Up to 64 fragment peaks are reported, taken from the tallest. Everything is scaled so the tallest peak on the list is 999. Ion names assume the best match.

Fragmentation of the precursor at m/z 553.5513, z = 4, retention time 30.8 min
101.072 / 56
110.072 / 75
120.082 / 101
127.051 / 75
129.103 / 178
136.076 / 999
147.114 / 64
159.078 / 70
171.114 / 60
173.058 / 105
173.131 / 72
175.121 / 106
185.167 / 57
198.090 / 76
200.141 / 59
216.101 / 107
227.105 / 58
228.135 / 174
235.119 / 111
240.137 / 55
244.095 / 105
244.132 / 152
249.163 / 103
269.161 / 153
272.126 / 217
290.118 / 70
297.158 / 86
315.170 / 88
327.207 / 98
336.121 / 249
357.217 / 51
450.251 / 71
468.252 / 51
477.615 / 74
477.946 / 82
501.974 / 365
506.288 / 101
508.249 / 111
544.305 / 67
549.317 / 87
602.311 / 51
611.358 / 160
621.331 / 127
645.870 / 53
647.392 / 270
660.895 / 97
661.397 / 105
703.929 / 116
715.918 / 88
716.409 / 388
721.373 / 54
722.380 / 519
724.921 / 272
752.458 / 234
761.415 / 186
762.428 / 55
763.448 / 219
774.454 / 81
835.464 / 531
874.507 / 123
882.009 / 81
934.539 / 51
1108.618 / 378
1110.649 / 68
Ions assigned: 175.121 = y1; 761.415 = y6; 874.507 = y7; 506.288 = y8++; 1108.618 = y9; 611.358 = y10++; 660.895 = y11++; 724.921 = y12++; 774.454 = y13++; 882.009 = y16++; 173.058 = b2; 336.121 = b3; 200.141 = y3-NH3++; 715.918 = y12-H2O++; 716.409 = y12-NH3++; 198.090 = int GGT-H2O; 216.101 = int GGT; 228.135 = int LGG; 315.170 = int GGTV; 327.207 = int VQV; 101.072 = Imm-Q; 110.072 = Imm-H; 136.076 = Imm-Y; 661.397 = y11++ isotope
Putative peptide: GDYLGGTVQVIPHITDEIKR, 0.99
Chemical formula: C98H159N27O31
Calculated mass: 2210.1695 Da
Intensity explained: 45%
Bonds covered: 12 of 19
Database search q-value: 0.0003
From protein: CTP synthase (pyrG, A0A4P6HL46)
Location: 106-125
Residues whose order the peaks leave open: G1-D2, G5-T7, T15-K19

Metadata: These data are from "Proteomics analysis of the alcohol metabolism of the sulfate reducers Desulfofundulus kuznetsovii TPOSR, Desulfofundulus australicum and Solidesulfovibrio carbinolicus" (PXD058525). Sample conditions: material: cells; genotype: wild type; treatment: electron donor: methanol; dose: 20 mM; medium: sulfate basal medium with cobalt and vitamin B12; time: mid-exponential phase. Digested with trypsin. These are HCD spectra acquired on Orbitrap Exploris 480.